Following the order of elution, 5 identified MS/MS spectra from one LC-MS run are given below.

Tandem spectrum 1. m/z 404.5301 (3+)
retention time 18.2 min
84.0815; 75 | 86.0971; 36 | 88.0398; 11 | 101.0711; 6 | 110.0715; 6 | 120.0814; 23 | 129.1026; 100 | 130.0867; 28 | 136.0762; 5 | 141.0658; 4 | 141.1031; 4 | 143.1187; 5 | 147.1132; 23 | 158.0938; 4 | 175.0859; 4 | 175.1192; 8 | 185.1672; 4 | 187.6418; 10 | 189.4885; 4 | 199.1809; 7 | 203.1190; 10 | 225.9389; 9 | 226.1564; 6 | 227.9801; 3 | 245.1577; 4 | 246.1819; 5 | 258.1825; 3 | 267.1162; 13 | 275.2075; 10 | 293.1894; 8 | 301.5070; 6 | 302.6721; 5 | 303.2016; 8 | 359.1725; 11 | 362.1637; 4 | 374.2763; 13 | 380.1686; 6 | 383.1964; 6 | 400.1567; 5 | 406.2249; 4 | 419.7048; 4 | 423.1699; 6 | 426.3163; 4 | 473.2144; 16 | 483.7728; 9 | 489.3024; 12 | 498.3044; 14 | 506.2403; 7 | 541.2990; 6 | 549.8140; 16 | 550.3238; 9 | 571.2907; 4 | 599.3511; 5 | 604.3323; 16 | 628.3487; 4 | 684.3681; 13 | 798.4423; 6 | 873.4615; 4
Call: M[+15.9949]FQNADDVKK
ID confidence: 99%
Chemical formula: C51H82N14O18S | Monoisotopic mass: 1210.5652 Da | Precursor mass error: +2.7 ppm | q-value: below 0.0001 | Measured neutral mass: 1210.568 Da
Explained peaks: 147.1132 y1; 275.2075 y2; 374.2763 y3; 187.6418 y3^2; 489.3024 y4; 245.1577 y4^2; 604.3323 y5; 302.6721 y5^2; 423.1699 b3; 129.1026 y1-H2O; 130.0867 y1-NH3; 258.1825 y2-NH3; 359.1725 b3-CH4SO; 473.2144 b4-CH4SO; 267.1162 a2; 383.1964 precursor-CH4SO^3; 84.0815 imm K-NH3; 88.0398 imm D; 101.0711 imm Q; 120.0814 imm F

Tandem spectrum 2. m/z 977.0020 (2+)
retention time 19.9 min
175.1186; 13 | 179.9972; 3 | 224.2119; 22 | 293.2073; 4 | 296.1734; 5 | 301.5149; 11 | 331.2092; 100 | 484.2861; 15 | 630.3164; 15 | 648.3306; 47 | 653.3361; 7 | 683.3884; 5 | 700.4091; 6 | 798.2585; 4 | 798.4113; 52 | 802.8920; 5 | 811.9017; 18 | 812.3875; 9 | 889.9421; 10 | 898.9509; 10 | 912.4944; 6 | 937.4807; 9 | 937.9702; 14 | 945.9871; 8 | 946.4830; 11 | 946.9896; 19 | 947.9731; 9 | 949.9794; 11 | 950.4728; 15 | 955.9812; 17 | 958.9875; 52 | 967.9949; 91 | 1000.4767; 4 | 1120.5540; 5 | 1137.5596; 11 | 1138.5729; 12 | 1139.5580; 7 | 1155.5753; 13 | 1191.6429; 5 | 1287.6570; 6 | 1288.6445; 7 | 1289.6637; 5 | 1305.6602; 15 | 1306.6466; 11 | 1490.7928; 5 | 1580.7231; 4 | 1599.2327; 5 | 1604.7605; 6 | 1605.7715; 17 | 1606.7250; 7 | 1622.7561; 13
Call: RVVEAAGDRHVDTTDGVR
ID confidence: 90%
Chemical formula: C79H133N29O29 | Monoisotopic mass: 1951.9824 Da | Precursor mass error: +3.6 ppm | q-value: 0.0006 | Measured neutral mass: 1951.989 Da
Explained peaks: 175.1186 y1; 331.2092 y3; 648.3306 y6; 1155.5753 y10; 898.9509 y17^2; 484.2861 b4; 683.3884 b7; 798.4113 b8; 1305.6602 b12; 653.3361 b12^2; 811.9017 b15^2; 889.9421 b17^2; 630.3164 y6-H2O; 1137.5596 y10-H2O; 1138.5729 y10-NH3; 1580.7231 y15-H2O; 937.4807 b9-NH3; 1287.6570 b12-H2O; 1288.6445 b12-NH3; 1604.7605 b15-H2O; 1605.7715 b15-NH3; 802.8920 b15-H2O^2; 967.9949 precursor-H2O^2

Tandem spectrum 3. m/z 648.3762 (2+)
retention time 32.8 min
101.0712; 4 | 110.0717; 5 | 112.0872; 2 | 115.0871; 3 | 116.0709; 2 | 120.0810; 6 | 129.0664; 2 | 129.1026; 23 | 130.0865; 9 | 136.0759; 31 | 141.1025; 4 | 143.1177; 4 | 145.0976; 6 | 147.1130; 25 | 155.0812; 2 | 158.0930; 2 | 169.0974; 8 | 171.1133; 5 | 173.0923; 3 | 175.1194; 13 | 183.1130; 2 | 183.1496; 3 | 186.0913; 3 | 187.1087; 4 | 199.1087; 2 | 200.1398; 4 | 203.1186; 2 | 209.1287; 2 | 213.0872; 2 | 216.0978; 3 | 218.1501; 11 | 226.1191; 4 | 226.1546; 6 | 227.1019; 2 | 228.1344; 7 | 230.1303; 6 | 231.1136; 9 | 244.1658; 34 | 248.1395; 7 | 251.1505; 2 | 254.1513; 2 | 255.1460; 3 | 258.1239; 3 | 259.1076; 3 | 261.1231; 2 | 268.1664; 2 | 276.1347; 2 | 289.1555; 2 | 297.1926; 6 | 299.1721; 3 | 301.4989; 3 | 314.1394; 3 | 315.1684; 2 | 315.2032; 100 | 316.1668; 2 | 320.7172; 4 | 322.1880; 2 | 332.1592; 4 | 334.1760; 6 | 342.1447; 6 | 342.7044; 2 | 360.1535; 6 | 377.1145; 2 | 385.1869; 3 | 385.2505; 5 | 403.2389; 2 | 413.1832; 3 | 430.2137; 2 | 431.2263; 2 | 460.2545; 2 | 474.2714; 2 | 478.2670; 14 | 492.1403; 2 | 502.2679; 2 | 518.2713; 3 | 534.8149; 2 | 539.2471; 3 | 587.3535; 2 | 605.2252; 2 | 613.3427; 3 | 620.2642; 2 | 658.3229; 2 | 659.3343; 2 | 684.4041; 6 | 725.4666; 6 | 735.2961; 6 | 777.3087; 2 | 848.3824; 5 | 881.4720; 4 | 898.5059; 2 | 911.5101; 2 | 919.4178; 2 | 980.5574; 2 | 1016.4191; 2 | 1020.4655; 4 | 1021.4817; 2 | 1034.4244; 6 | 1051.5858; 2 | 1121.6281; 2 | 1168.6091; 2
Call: AGVAVEEVRPLR
ID confidence: 90%
Chemical formula: C56H98N18O17 | Monoisotopic mass: 1294.7357 Da | Precursor mass error: +1.6 ppm | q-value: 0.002 | Measured neutral mass: 1294.738 Da
Explained peaks: 175.1194 y1; 385.2505 y3; 898.5059 y7; 534.8149 y9^2; 129.0664 b2; 228.1344 b3; 299.1721 b4; 911.5101 b9; 1121.6281 b11; 158.0930 y1-NH3; 881.4720 y7-NH3; 980.5574 y8-NH3; 1051.5858 y9-NH3; 101.0712 a2; 200.1398 a3; 112.0872 imm R-NH3
Likely co-fragmented peptide: QFTALDC[+57.0215]TDPK, charge 2, m/z 648.30; its peaks: 147.1130 y1; 244.1658 y2; 276.1347 b2; 735.2961 y6; 848.3824 y7; 919.4178 y8; 1020.4655 y9

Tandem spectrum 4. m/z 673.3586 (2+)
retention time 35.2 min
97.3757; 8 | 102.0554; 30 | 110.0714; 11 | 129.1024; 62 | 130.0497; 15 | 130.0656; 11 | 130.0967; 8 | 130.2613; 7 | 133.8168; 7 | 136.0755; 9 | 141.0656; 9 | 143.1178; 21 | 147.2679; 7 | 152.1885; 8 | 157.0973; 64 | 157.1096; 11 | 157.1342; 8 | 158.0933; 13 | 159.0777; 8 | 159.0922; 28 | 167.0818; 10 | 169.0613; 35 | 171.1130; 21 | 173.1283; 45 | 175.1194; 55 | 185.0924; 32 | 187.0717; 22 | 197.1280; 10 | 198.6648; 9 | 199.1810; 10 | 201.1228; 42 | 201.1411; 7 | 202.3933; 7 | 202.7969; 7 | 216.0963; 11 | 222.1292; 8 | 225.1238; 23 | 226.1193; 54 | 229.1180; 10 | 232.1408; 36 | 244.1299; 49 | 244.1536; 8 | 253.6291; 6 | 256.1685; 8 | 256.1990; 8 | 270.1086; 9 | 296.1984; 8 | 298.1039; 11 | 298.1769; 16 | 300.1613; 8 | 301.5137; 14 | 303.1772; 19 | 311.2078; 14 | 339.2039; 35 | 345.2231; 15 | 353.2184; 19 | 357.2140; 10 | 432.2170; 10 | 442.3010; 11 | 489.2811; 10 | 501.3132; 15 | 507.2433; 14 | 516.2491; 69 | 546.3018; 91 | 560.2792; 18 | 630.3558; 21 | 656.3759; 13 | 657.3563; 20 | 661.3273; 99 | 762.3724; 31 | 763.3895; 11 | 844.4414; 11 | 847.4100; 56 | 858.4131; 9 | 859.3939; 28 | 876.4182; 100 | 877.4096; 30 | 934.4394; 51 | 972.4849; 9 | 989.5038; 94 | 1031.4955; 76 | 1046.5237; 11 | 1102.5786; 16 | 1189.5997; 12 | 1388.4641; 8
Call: GVSILNTTQEAGR
ID confidence: 99%
Chemical formula: C55H96N18O21 | Monoisotopic mass: 1344.6997 Da | Precursor mass error: +2.2 ppm | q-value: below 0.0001 | Measured neutral mass: 1344.703 Da
Explained peaks: 175.1194 y1; 232.1408 y2; 303.1772 y3; 432.2170 y4; 560.2792 y5; 661.3273 y6; 762.3724 y7; 876.4182 y8; 989.5038 y9; 1102.5786 y10; 157.0973 b2; 244.1299 b3; 357.2140 b4; 157.1096 y1-H2O; 158.0933 y1-NH3; 858.4131 y8-H2O; 859.3939 y8-NH3; 972.4849 y9-NH3; 226.1193 b3-H2O; 339.2039 b4-H2O; 129.1024 a2; 173.1283 internal SI-CO; 201.1228 internal SI; 216.0963 internal NT; 102.0554 imm E
Likely co-fragmented peptide: EGEPSWDGGSLGR, charge 2, m/z 673.80; its peaks: 187.0717 b2; 345.2231 y3; 489.2811 y5; 546.3018 y6; 847.4100 y8; 934.4394 y9; 1031.4955 y10

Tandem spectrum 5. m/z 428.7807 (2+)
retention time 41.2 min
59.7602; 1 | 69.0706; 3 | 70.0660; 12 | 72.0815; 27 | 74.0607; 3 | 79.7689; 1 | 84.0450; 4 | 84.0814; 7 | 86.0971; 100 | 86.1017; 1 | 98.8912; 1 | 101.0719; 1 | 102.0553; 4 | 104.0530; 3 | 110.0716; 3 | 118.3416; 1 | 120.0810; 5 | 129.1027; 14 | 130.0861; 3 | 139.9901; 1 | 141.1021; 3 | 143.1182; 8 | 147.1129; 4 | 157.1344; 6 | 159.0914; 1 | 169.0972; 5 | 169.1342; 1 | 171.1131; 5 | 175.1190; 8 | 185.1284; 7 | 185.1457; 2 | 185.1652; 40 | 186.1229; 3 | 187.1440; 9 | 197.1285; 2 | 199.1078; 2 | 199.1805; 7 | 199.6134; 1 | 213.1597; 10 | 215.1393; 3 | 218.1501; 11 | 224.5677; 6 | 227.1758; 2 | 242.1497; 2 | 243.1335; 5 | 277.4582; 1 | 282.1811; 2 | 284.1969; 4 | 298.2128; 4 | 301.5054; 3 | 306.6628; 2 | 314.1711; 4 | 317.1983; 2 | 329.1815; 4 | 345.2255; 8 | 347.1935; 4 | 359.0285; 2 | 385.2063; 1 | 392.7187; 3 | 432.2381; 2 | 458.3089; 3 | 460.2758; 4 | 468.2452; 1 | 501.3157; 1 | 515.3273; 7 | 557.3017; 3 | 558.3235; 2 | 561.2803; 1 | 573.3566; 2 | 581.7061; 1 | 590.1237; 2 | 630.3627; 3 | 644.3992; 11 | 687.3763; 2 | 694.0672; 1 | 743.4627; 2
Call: IVALLEAK
ID confidence: 95%
Chemical formula: C40H73N9O11 | Monoisotopic mass: 855.5430 Da | Precursor mass error: +4.5 ppm | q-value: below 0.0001 | Measured neutral mass: 855.547 Da
Explained peaks: 147.1129 y1; 218.1501 y2; 347.1935 y3; 460.2758 y4; 573.3566 y5; 644.3992 y6; 743.4627 y7; 213.1597 b2; 284.1969 b3; 129.1027 y1-H2O; 130.0861 y1-NH3; 329.1815 y3-H2O; 185.1652 a2; 143.1182 internal VA-CO; 157.1344 internal AL-CO; 171.1131 internal VA; 185.1284 internal AL; 199.1805 internal LL-CO; 215.1393 internal LE-CO; 227.1758 internal LL; 243.1335 internal LE; 298.2128 internal ALL; 314.1711 internal LEA; 72.0815 imm V; 84.0450 imm E-H2O; 84.0814 imm K-NH3; 86.0971 imm L/I; 102.0553 imm E

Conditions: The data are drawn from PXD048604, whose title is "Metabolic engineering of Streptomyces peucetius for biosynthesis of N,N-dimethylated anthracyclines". Biological source: Streptomyces peucetius subsp. caesius. The enzyme used for digestion was trypsin. Instrument used: Q Exactive HF. Fragmentation used: HCD.